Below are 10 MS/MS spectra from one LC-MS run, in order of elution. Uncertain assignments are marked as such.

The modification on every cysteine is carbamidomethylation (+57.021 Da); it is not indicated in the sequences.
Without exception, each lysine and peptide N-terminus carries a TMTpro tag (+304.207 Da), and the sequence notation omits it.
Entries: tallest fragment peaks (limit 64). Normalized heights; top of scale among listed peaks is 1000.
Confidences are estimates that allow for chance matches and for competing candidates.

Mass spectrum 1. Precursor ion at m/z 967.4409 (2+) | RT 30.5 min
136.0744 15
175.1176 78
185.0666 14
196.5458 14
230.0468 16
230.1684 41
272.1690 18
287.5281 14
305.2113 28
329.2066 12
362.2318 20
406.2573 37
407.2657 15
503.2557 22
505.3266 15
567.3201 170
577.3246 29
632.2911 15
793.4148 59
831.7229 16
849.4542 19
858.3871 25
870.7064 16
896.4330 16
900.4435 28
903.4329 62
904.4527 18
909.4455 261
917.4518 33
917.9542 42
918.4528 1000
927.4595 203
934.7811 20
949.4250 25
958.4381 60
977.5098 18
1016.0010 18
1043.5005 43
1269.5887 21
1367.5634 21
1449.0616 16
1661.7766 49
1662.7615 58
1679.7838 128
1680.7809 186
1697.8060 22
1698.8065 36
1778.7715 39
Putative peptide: GQSPAGDGS[Phospho]PEPPTPR
ID confidence: 0.90
Calculated monoisotopic mass: 1932.8903 Da
Identified fragments:
136.0744 15 = none
175.1176 78 = y1
185.0666 14 = none
196.5458 14 = none
230.0468 16 = none
230.1684 41 = none
272.1690 18 = y2
287.5281 14 = none
305.2113 28 = whole tag
329.2066 12 = none
362.2318 20 = b1
406.2573 37 = none
407.2657 15 = none
503.2557 22 = none
505.3266 15 = none
567.3201 170 = y5
577.3246 29 = b3
632.2911 15 = none
793.4148 59 = y7
831.7229 16 = none
849.4542 19 = none
858.3871 25 = none
870.7064 16 = none
896.4330 16 = none
900.4435 28 = b7-NH3
903.4329 62 = none
904.4527 18 = none
909.4455 261 = none
917.4518 33 = b7
917.9542 42 = none
918.4528 1000 = precursor-H3PO4 2+
927.4595 203 = none
934.7811 20 = none
949.4250 25 = none
958.4381 60 = precursor-H2O 2+
977.5098 18 = none
1016.0010 18 = none
1043.5005 43 = b9-H3PO4
1269.5887 21 = b11-H3PO4
1367.5634 21 = b11
1449.0616 16 = none
1661.7766 49 = b15-H3PO4
1662.7615 58 = none
1679.7838 128 = none
1680.7809 186 = none
1697.8060 22 = none
1698.8065 36 = none
1778.7715 39 = none

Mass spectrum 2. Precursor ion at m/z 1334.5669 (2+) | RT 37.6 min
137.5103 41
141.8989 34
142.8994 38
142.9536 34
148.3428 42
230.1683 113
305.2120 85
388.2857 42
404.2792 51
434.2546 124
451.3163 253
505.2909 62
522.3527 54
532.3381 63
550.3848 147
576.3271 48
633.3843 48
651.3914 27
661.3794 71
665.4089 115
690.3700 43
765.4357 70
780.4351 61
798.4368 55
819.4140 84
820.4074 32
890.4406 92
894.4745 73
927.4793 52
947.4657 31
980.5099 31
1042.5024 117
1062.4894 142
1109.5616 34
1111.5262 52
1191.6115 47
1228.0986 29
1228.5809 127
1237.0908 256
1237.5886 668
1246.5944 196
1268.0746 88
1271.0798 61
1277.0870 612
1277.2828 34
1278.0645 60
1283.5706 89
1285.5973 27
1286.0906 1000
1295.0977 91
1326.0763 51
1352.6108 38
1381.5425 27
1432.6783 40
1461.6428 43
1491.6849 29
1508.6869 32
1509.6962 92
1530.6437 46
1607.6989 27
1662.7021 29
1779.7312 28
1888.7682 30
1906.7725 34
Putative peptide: EAANEAGDSS[Phospho]QDEAEDDVK
ID confidence: 0.45
Other contenders: EAANEAGDS[Phospho]SQDEAEDDVK, probability 0.40
Localization is not certain.
Identified fragments, taking the likeliest candidate:
137.5103 41 = none
141.8989 34 = none
142.8994 38 = none
142.9536 34 = none
148.3428 42 = none
230.1683 113 = none
305.2120 85 = whole tag
388.2857 42 = none
404.2792 51 = none
434.2546 124 = b1
451.3163 253 = y1
505.2909 62 = b2
522.3527 54 = none
532.3381 63 = none
550.3848 147 = y2
576.3271 48 = b3
633.3843 48 = none
651.3914 27 = none
661.3794 71 = none
665.4089 115 = y3
690.3700 43 = b4
765.4357 70 = none
780.4351 61 = y4
798.4368 55 = none
819.4140 84 = b5
820.4074 32 = none
890.4406 92 = b6
894.4745 73 = none
927.4793 52 = none
947.4657 31 = b7
980.5099 31 = y6
1042.5024 117 = none
1062.4894 142 = b8
1109.5616 34 = y7
1111.5262 52 = none
1191.6115 47 = none
1228.0986 29 = none
1228.5809 127 = none
1237.0908 256 = none
1237.5886 668 = none
1246.5944 196 = none
1268.0746 88 = none
1271.0798 61 = none
1277.0870 612 = none
1277.2828 34 = none
1278.0645 60 = none
1283.5706 89 = none
1285.5973 27 = precursor-H3PO4 2+
1286.0906 1000 = none
1295.0977 91 = none
1326.0763 51 = precursor-NH3 2+
1352.6108 38 = none
1381.5425 27 = none
1432.6783 40 = none
1461.6428 43 = b12-H3PO4
1491.6849 29 = none
1508.6869 32 = y11-H3PO4
1509.6962 92 = none
1530.6437 46 = none
1607.6989 27 = none
1662.7021 29 = none
1779.7312 28 = none
1888.7682 30 = none
1906.7725 34 = none

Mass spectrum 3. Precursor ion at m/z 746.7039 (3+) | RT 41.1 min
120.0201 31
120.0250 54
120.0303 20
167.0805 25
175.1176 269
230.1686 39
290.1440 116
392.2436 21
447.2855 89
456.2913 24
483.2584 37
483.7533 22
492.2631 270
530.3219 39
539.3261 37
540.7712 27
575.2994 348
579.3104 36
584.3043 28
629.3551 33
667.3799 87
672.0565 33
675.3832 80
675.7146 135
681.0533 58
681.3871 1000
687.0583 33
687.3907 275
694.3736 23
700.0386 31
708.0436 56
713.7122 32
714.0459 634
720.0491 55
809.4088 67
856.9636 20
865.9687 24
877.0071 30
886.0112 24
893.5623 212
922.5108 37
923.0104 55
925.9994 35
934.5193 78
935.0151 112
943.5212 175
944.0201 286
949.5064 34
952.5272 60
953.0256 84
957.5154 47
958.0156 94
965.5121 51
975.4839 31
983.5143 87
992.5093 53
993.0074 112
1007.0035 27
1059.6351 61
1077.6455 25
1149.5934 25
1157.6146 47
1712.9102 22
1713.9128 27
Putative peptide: SKS[Phospho]PS[Phospho]PPRLTEDR
ID confidence: 0.65
Other contenders: SKS[Phospho]PSPPRLT[Phospho]EDR, probability 0.25
Localization is not certain.
Identified fragments, taking the likeliest candidate:
120.0201 31 = none
120.0250 54 = none
120.0303 20 = none
167.0805 25 = none
175.1176 269 = y1
230.1686 39 = none
290.1440 116 = y2
392.2436 21 = b1
447.2855 89 = b3-H3PO4 2+
456.2913 24 = none
483.2584 37 = y8-H2O 2+
483.7533 22 = y8-NH3 2+
492.2631 270 = y8 2+
530.3219 39 = none
539.3261 37 = none
540.7712 27 = none
575.2994 348 = y10-H3PO4 2+
579.3104 36 = b5-H3PO4 2+
584.3043 28 = none
629.3551 33 = none
667.3799 87 = none
672.0565 33 = none
675.3832 80 = none
675.7146 135 = none
681.0533 58 = none
681.3871 1000 = none
687.0583 33 = none
687.3907 275 = none
694.3736 23 = none
700.0386 31 = none
708.0436 56 = none
713.7122 32 = none
714.0459 634 = precursor-H3PO4 3+
720.0491 55 = none
809.4088 67 = none
856.9636 20 = none
865.9687 24 = none
877.0071 30 = none
886.0112 24 = none
893.5623 212 = b3-H3PO4
922.5108 37 = none
923.0104 55 = none
925.9994 35 = b11-H3PO4 2+
934.5193 78 = none
935.0151 112 = none
943.5212 175 = none
944.0201 286 = none
949.5064 34 = none
952.5272 60 = none
953.0256 84 = none
957.5154 47 = none
958.0156 94 = none
965.5121 51 = y8-H2O
975.4839 31 = none
983.5143 87 = y8
992.5093 53 = none
993.0074 112 = none
1007.0035 27 = none
1059.6351 61 = none
1077.6455 25 = none
1149.5934 25 = y10-H3PO4
1157.6146 47 = b5-H3PO4
1712.9102 22 = none
1713.9128 27 = none

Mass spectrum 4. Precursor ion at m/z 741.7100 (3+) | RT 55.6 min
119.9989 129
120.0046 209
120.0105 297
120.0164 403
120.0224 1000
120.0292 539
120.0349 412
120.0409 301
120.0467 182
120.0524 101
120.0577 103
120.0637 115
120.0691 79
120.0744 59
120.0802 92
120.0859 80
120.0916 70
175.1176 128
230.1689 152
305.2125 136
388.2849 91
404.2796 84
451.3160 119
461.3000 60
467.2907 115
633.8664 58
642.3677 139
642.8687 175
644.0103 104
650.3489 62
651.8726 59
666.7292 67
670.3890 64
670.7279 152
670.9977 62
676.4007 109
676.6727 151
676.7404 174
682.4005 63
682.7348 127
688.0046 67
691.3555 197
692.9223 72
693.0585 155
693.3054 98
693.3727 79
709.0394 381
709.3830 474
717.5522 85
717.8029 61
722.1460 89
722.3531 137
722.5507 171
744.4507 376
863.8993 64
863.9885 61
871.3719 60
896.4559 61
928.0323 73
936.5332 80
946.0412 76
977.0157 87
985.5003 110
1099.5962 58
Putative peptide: VGSLT[Phospho]PPSS[Phospho]PKTQR
ID confidence: 0.60
Other contenders: VGSLT[Phospho]PPS[Phospho]SPKTQR, probability 0.20; VGS[Phospho]LTPPSS[Phospho]PKTQR, probability 0.05
Localization is not certain.
Identified fragments, taking the likeliest candidate:
119.9989 129 = none
120.0046 209 = none
120.0105 297 = none
120.0164 403 = none
120.0224 1000 = none
120.0292 539 = none
120.0349 412 = none
120.0409 301 = none
120.0467 182 = none
120.0524 101 = none
120.0577 103 = none
120.0637 115 = none
120.0691 79 = none
120.0744 59 = none
120.0802 92 = none
120.0859 80 = none
120.0916 70 = none
175.1176 128 = y1
230.1689 152 = none
305.2125 136 = whole tag
388.2849 91 = none
404.2796 84 = b1
451.3160 119 = none
461.3000 60 = b2
467.2907 115 = y5 2+
633.8664 58 = none
642.3677 139 = y9-H3PO4 2+
642.8687 175 = y9-H3PO4 2+ isotope
644.0103 104 = none
650.3489 62 = none
651.8726 59 = none
666.7292 67 = none
670.3890 64 = none
670.7279 152 = none
670.9977 62 = none
676.4007 109 = none
676.6727 151 = none
676.7404 174 = none
682.4005 63 = none
682.7348 127 = none
688.0046 67 = none
691.3555 197 = y9 2+
692.9223 72 = none
693.0585 155 = none
693.3054 98 = none
693.3727 79 = none
709.0394 381 = none
709.3830 474 = none
717.5522 85 = none
717.8029 61 = none
722.1460 89 = none
722.3531 137 = none
722.5507 171 = none
744.4507 376 = b5-H3PO4
863.8993 64 = none
863.9885 61 = none
871.3719 60 = none
896.4559 61 = none
928.0323 73 = none
936.5332 80 = none
946.0412 76 = none
977.0157 87 = none
985.5003 110 = none
1099.5962 58 = none

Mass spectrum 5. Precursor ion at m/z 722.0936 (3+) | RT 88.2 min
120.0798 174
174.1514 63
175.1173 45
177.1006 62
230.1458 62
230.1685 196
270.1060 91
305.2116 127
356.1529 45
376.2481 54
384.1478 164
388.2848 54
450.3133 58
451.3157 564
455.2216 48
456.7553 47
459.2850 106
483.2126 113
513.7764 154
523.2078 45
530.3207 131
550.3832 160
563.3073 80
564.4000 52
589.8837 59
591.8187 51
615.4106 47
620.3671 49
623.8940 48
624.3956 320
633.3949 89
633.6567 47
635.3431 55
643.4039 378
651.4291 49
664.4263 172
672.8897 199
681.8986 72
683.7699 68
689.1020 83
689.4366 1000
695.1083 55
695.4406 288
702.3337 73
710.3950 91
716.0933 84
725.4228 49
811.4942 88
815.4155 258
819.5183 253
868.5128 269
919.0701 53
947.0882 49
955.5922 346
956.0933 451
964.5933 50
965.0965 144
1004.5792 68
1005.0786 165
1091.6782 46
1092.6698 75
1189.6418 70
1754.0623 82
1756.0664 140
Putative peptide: ASGLLKS[Phospho]PASLK
ID confidence: 0.99
Calculated monoisotopic mass: 2163.2850 Da
Identified fragments:
120.0798 174 = none
174.1514 63 = none
175.1173 45 = none
177.1006 62 = none
230.1458 62 = none
230.1685 196 = none
270.1060 91 = none
305.2116 127 = whole tag
356.1529 45 = none
376.2481 54 = b1
384.1478 164 = none
388.2848 54 = none
450.3133 58 = none
451.3157 564 = y1
455.2216 48 = none
456.7553 47 = none
459.2850 106 = none
483.2126 113 = none
513.7764 154 = none
523.2078 45 = none
530.3207 131 = none
550.3832 160 = none
563.3073 80 = none
564.4000 52 = y2
589.8837 59 = b6 2+
591.8187 51 = none
615.4106 47 = none
620.3671 49 = none
623.8940 48 = none
624.3956 320 = b7-H3PO4 2+
633.3949 89 = none
633.6567 47 = none
635.3431 55 = none
643.4039 378 = none
651.4291 49 = y3
664.4263 172 = none
672.8897 199 = none
681.8986 72 = none
683.7699 68 = none
689.1020 83 = none
689.4366 1000 = precursor-H3PO4 3+
695.1083 55 = none
695.4406 288 = none
702.3337 73 = none
710.3950 91 = none
716.0933 84 = precursor-H2O 3+
725.4228 49 = none
811.4942 88 = none
815.4155 258 = none
819.5183 253 = y5
868.5128 269 = none
919.0701 53 = none
947.0882 49 = none
955.5922 346 = none
956.0933 451 = none
964.5933 50 = none
965.0965 144 = none
1004.5792 68 = none
1005.0786 165 = none
1091.6782 46 = none
1092.6698 75 = none
1189.6418 70 = none
1754.0623 82 = none
1756.0664 140 = none

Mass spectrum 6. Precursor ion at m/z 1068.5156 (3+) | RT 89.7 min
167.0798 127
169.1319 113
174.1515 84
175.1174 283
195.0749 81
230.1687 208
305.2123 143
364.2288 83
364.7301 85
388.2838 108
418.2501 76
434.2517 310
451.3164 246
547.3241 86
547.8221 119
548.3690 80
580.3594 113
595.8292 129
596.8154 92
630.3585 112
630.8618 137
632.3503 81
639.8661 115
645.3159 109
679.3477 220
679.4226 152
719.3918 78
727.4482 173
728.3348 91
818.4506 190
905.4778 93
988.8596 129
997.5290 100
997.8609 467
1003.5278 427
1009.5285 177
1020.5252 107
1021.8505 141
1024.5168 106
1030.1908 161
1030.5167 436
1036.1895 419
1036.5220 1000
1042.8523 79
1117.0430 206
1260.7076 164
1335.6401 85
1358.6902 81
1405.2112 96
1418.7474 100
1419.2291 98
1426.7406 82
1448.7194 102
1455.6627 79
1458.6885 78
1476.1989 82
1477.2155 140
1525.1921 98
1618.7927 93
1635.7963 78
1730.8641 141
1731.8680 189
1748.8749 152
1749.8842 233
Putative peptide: EPTSVSENEGISTIPS[Phospho]PVTS[Phospho]PVLSRR
ID confidence: 0.85
Other contenders: EPTSVSENEGISTIPS[Phospho]PVT[Phospho]SPVLSRR, probability 0.05
Localization is not certain.
Calculated monoisotopic mass: 3202.5485 Da
Identified fragments, taking the likeliest candidate:
167.0798 127 = none
169.1319 113 = none
174.1515 84 = none
175.1174 283 = y1
195.0749 81 = none
230.1687 208 = none
305.2123 143 = whole tag
364.2288 83 = y6 2+
364.7301 85 = none
388.2838 108 = none
418.2501 76 = y3
434.2517 310 = b1
451.3164 246 = none
547.3241 86 = y10-H3PO4 2+
547.8221 119 = none
548.3690 80 = none
580.3594 113 = none
595.8292 129 = none
596.8154 92 = none
630.3585 112 = none
630.8618 137 = none
632.3503 81 = b3
639.8661 115 = none
645.3159 109 = none
679.3477 220 = y12-H3PO4 2+
679.4226 152 = none
719.3918 78 = b4
727.4482 173 = y6
728.3348 91 = y12 2+
818.4506 190 = b5
905.4778 93 = b6
988.8596 129 = none
997.5290 100 = none
997.8609 467 = none
1003.5278 427 = none
1009.5285 177 = none
1020.5252 107 = none
1021.8505 141 = none
1024.5168 106 = none
1030.1908 161 = none
1030.5167 436 = none
1036.1895 419 = none
1036.5220 1000 = y19-H3PO4 2+
1042.8523 79 = none
1117.0430 206 = none
1260.7076 164 = none
1335.6401 85 = none
1358.6902 81 = none
1405.2112 96 = none
1418.7474 100 = none
1419.2291 98 = none
1426.7406 82 = none
1448.7194 102 = none
1455.6627 79 = y12
1458.6885 78 = none
1476.1989 82 = none
1477.2155 140 = none
1525.1921 98 = none
1618.7927 93 = none
1635.7963 78 = b13
1730.8641 141 = b14-H2O
1731.8680 189 = b14-NH3
1748.8749 152 = b14
1749.8842 233 = b14 isotope

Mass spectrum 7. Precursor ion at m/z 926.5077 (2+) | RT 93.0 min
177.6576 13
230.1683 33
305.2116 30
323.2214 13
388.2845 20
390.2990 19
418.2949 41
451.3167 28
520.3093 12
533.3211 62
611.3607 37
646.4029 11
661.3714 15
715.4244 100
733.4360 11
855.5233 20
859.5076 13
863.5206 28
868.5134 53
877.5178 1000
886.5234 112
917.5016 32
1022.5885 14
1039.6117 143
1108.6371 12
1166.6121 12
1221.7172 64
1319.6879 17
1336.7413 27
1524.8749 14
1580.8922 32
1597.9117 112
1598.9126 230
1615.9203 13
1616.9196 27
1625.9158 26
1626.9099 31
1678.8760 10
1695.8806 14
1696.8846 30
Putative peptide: IDIS[Phospho]PSTFRK
ID confidence: 0.99
Calculated monoisotopic mass: 1851.0152 Da
Identified fragments:
177.6576 13 = none
230.1683 33 = none
305.2116 30 = whole tag
323.2214 13 = none
388.2845 20 = none
390.2990 19 = a1
418.2949 41 = b1
451.3167 28 = y1
520.3093 12 = y6 2+
533.3211 62 = b2
611.3607 37 = y8-H3PO4 2+
646.4029 11 = b3
661.3714 15 = none
715.4244 100 = b4-H3PO4
733.4360 11 = none
855.5233 20 = y4
859.5076 13 = none
863.5206 28 = none
868.5134 53 = none
877.5178 1000 = precursor-H3PO4 2+
886.5234 112 = none
917.5016 32 = precursor-H2O 2+
1022.5885 14 = y6-NH3
1039.6117 143 = y6
1108.6371 12 = y7-H3PO4
1166.6121 12 = none
1221.7172 64 = y8-H3PO4
1319.6879 17 = y8
1336.7413 27 = y9-H3PO4
1524.8749 14 = none
1580.8922 32 = none
1597.9117 112 = none
1598.9126 230 = none
1615.9203 13 = none
1616.9196 27 = none
1625.9158 26 = none
1626.9099 31 = none
1678.8760 10 = none
1695.8806 14 = none
1696.8846 30 = none

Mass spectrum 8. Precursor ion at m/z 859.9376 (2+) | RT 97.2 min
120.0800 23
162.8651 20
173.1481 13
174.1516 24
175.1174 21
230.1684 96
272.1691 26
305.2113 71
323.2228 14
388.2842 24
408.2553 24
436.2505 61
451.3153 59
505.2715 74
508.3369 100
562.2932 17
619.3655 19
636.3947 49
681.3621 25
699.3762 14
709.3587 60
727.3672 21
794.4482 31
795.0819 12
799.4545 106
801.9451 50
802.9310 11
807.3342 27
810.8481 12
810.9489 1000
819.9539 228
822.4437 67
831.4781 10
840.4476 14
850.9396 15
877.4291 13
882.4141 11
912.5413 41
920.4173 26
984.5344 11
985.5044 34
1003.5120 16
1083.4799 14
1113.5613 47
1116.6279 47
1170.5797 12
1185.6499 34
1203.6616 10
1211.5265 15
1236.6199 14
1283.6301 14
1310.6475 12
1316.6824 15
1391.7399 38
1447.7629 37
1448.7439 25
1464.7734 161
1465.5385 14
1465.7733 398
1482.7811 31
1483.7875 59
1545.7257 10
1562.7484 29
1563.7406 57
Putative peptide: MS[Phospho]GFIYQGK
ID confidence: 0.99
Calculated monoisotopic mass: 1717.8760 Da
Identified fragments:
120.0800 23 = imm F
162.8651 20 = none
173.1481 13 = none
174.1516 24 = none
175.1174 21 = none
230.1684 96 = none
272.1691 26 = none
305.2113 71 = whole tag
323.2228 14 = none
388.2842 24 = none
408.2553 24 = a1
436.2505 61 = b1
451.3153 59 = y1
505.2715 74 = b2-H3PO4
508.3369 100 = y2
562.2932 17 = b3-H3PO4
619.3655 19 = y3-NH3
636.3947 49 = y3
681.3621 25 = none
699.3762 14 = none
709.3587 60 = b4-H3PO4
727.3672 21 = none
794.4482 31 = none
795.0819 12 = none
799.4545 106 = y4
801.9451 50 = none
802.9310 11 = none
807.3342 27 = b4
810.8481 12 = none
810.9489 1000 = precursor-H3PO4 2+
819.9539 228 = none
822.4437 67 = b5-H3PO4
831.4781 10 = none
840.4476 14 = none
850.9396 15 = precursor-H2O 2+
877.4291 13 = none
882.4141 11 = none
912.5413 41 = y5
920.4173 26 = b5
984.5344 11 = none
985.5044 34 = b6-H3PO4
1003.5120 16 = none
1083.4799 14 = b6
1113.5613 47 = b7-H3PO4
1116.6279 47 = y7
1170.5797 12 = b8-H3PO4
1185.6499 34 = y8-H3PO4
1203.6616 10 = none
1211.5265 15 = b7
1236.6199 14 = none
1283.6301 14 = y8
1310.6475 12 = none
1316.6824 15 = none
1391.7399 38 = none
1447.7629 37 = none
1448.7439 25 = none
1464.7734 161 = none
1465.5385 14 = none
1465.7733 398 = none
1482.7811 31 = none
1483.7875 59 = none
1545.7257 10 = none
1562.7484 29 = none
1563.7406 57 = none

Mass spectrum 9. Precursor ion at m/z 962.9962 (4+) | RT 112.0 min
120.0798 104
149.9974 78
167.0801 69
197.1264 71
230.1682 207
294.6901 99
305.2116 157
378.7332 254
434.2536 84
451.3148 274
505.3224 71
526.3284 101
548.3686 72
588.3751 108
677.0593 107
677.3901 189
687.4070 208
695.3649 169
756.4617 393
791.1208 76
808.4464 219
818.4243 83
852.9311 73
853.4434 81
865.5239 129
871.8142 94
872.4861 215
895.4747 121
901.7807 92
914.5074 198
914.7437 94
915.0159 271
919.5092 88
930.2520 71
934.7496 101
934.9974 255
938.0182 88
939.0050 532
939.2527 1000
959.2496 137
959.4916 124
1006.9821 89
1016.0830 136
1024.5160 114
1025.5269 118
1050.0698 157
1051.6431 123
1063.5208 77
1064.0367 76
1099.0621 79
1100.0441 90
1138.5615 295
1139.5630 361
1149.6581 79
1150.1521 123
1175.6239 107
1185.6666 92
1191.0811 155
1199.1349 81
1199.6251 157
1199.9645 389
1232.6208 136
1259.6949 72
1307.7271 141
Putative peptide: EGFGLSENPFASLS[Phospho]PDEQKDEKK
ID confidence: 0.65
Other contenders: EGFGLSENPFAS[Phospho]LSPDEQKDEKK, probability 0.25
Localization is not certain.
Identified fragments, taking the likeliest candidate:
120.0798 104 = imm F
149.9974 78 = none
167.0801 69 = none
197.1264 71 = none
230.1682 207 = none
294.6901 99 = none
305.2116 157 = whole tag
378.7332 254 = none
434.2536 84 = b1
451.3148 274 = y1
505.3224 71 = none
526.3284 101 = none
548.3686 72 = none
588.3751 108 = none
677.0593 107 = y9 3+
677.3901 189 = y9 3+ isotope
687.4070 208 = none
695.3649 169 = b4
756.4617 393 = none
791.1208 76 = none
808.4464 219 = b5
818.4243 83 = none
852.9311 73 = none
853.4434 81 = none
865.5239 129 = none
871.8142 94 = none
872.4861 215 = none
895.4747 121 = b6
901.7807 92 = none
914.5074 198 = none
914.7437 94 = none
915.0159 271 = none
919.5092 88 = none
930.2520 71 = none
934.7496 101 = none
934.9974 255 = none
938.0182 88 = none
939.0050 532 = none
939.2527 1000 = none
959.2496 137 = none
959.4916 124 = none
1006.9821 89 = none
1016.0830 136 = none
1024.5160 114 = b7
1025.5269 118 = b7 isotope
1050.0698 157 = none
1051.6431 123 = none
1063.5208 77 = none
1064.0367 76 = none
1099.0621 79 = none
1100.0441 90 = none
1138.5615 295 = b8
1139.5630 361 = b8 isotope
1149.6581 79 = y12-H3PO4 2+
1150.1521 123 = y12-H3PO4 2+ isotope
1175.6239 107 = none
1185.6666 92 = none
1191.0811 155 = none
1199.1349 81 = none
1199.6251 157 = none
1199.9645 389 = none
1232.6208 136 = none
1259.6949 72 = none
1307.7271 141 = none

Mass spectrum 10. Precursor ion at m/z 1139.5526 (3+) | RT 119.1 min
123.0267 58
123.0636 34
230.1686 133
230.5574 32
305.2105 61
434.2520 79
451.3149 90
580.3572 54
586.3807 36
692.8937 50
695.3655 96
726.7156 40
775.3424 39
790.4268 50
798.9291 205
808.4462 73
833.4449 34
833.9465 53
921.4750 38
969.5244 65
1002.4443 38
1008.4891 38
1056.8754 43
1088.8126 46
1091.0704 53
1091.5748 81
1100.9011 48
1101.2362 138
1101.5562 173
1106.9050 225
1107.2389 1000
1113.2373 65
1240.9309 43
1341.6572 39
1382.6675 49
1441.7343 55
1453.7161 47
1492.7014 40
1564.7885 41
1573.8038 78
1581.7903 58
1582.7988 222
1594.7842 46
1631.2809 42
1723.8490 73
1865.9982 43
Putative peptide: EGFGLSENPFASLS[Phospho]PDEQKDEK
ID confidence: 0.90
Calculated monoisotopic mass: 3415.7006 Da
Identified fragments:
123.0267 58 = none
123.0636 34 = none
230.1686 133 = none
230.5574 32 = none
305.2105 61 = whole tag
434.2520 79 = b1
451.3149 90 = y1
580.3572 54 = y2
586.3807 36 = none
692.8937 50 = y6 2+
695.3655 96 = b4
726.7156 40 = none
775.3424 39 = none
790.4268 50 = b5-H2O
798.9291 205 = y8 2+
808.4462 73 = b5
833.4449 34 = y9-H3PO4 2+
833.9465 53 = y9-H3PO4 2+ isotope
921.4750 38 = none
969.5244 65 = none
1002.4443 38 = none
1008.4891 38 = none
1056.8754 43 = none
1088.8126 46 = none
1091.0704 53 = y14-H3PO4 2+
1091.5748 81 = y14-H3PO4 2+ isotope
1100.9011 48 = none
1101.2362 138 = none
1101.5562 173 = none
1106.9050 225 = precursor-H3PO4 3+
1107.2389 1000 = none
1113.2373 65 = none
1240.9309 43 = none
1341.6572 39 = none
1382.6675 49 = b10
1441.7343 55 = none
1453.7161 47 = b11
1492.7014 40 = none
1564.7885 41 = none
1573.8038 78 = none
1581.7903 58 = none
1582.7988 222 = none
1594.7842 46 = none
1631.2809 42 = none
1723.8490 73 = none
1865.9982 43 = y11-H3PO4

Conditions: The study covers Homo sapiens and Bos taurus. Recorded for this sample: strain: Expi293; material: cell line tryptic peptides; treatment: pooled quench conditions; extract: phosphopeptide enriched (Zr IMAC); pooled channels: Tris, hydroxylamine, methylamine quench. The proteins had been digested by trypsin. MS instrument: Orbitrap Ascend | fragmentation: HCD.